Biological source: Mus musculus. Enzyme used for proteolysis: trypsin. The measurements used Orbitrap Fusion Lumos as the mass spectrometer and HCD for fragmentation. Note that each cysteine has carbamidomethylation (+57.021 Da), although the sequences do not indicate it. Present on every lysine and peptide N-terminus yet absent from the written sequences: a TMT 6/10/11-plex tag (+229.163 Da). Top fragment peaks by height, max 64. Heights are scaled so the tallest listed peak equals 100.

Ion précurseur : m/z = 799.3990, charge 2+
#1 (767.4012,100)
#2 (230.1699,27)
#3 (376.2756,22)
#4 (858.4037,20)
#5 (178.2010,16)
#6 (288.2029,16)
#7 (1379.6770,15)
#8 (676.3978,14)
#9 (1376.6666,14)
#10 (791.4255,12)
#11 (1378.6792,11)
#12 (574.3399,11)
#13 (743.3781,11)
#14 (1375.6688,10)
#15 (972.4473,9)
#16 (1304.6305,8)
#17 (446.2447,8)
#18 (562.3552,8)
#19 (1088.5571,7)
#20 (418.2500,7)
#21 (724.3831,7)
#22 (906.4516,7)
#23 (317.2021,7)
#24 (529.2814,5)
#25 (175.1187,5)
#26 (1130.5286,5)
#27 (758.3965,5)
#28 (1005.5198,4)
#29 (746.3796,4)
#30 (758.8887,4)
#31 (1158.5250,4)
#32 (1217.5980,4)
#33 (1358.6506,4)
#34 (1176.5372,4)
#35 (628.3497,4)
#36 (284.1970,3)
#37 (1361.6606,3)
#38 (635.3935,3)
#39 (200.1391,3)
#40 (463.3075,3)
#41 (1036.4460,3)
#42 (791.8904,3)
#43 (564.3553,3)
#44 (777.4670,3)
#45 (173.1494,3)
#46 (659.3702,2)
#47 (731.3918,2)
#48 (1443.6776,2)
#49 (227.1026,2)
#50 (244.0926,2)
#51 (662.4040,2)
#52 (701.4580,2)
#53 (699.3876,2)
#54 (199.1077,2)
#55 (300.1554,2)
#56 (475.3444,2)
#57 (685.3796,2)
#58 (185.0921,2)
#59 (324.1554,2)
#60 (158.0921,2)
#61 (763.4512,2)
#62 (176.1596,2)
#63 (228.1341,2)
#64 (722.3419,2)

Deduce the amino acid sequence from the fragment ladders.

Precursor record: m/z 799.3990 | charge 2+ | neutral mass 1596.783 Da.

The y ladder begins at 19.018 (water plus a proton) and is read from the C-terminus:
y1 376.2756: +357.2578 = K(+229.16)
y2 562.3552: +186.0796 = W
y3 676.3978: +114.0426 = N
y4 791.4255: +115.0277 = D
y5 906.4516: +115.0261 = D
y6 1005.5198: +99.0682 = V
Remainder from the last y ion to MH+: 592.27 = a gap (residues unknown)

b ladder, read from the N-terminal end, beginning with a proton (1.007):
b1 317.2021: +316.1948 = S with the terminal +229.16
b2 446.2447: +129.0426 = E
b ion 1036.4460: +590.2013 = a gap (residues unknown)
Interval from the last b ion to the full peptide (MH+ less H2O): 543.33 = a gap that could be K(+229.16) + W

Between the cleavages of b 446.2447 and y 1005.5198, by the precursor mass: 147.03 = M(+15.99)

The matched peptide reads SEM(ox)VDDNWK and has a calculated mass of 1596.786 Da.

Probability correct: 99%
Matched peaks: 767.4012 [precursor-CH4SO^2]; 230.1699 [whole tag]; 376.2756 [y1]; 858.4037 [b6-CH4SO]; 676.3978 [y3]; 791.4255 [y4]; 743.3781 [b5-CH4SO]; 972.4473 [b7-CH4SO]; 446.2447 [b2]; 562.3552 [y2]; 1088.5571 [y7-CH4SO]; 418.2500 [a2]; 906.4516 [y5]; 317.2021 [b1]; 529.2814 [b3-CH4SO]; 1005.5198 [y6]; 1158.5250 [b8-CH4SO]; 1217.5980 [y8-CH4SO]; 628.3497 [b4-CH4SO]; 1036.4460 [b7]; 659.3702 [y3-NH3]